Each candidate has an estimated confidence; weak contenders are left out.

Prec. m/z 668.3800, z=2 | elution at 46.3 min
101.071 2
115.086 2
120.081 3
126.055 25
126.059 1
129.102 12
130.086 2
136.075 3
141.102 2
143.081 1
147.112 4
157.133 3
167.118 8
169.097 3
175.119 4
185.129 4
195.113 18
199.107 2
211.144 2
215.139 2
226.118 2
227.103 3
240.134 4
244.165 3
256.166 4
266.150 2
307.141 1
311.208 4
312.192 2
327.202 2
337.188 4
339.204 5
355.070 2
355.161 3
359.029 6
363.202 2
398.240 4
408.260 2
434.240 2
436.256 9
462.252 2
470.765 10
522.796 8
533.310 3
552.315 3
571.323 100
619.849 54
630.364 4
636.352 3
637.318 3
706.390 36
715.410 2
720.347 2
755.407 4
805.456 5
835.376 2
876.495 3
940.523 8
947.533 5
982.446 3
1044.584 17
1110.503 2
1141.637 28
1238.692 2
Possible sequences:
1. PPPPAAVPGPGPGPK [very strong]
Chemical formula: C63H98N16O16
Theoretical neutral mass: 1334.7347 Da
Mass error: +8.1 ppm
Protein match: Splicing factor, proline- and glutamine-rich (SFPQ, P23246)
Residues: 185-199
Species: Homo sapiens
Observed mass: 1334.745 Da
Interpreted peaks:
- y1, 147.112
- y2, 244.165
- y4, 398.240
- y6, 552.315
- y8, 706.390
- y9, 805.456
- y10, 876.495
- y11, 947.533
- y12, 1044.584
- y12^2+, 522.796
- y13, 1141.637
- y13^2+, 571.323
- y14, 1238.692
- y14^2+, 619.849
- b2, 195.113
- b7, 630.364
- y1-H2O, 129.102
- y1-NH3, 130.086
- a2, 167.118
- internal-AA-CO, 115.086
- internal-PA-CO, 141.102
- internal-AA, 143.081
- internal-PA, 169.097
- internal-PAA, 240.134
- internal-PPA, 266.150
- internal-PPAA, 337.188
- internal-PAAV, 339.204
- internal-PPPA, 363.202
- internal-PPPAA, 434.240
- internal-PPAAV, 436.256
- internal-PPPAAV, 533.310

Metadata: Origin (species): Homo sapiens. Sample conditions: strain: K562; material: nuclear fraction; extract: total protein; method: nanoLC-MS/MS Q Exactive Plus, data-dependent. Fragmentation | HCD.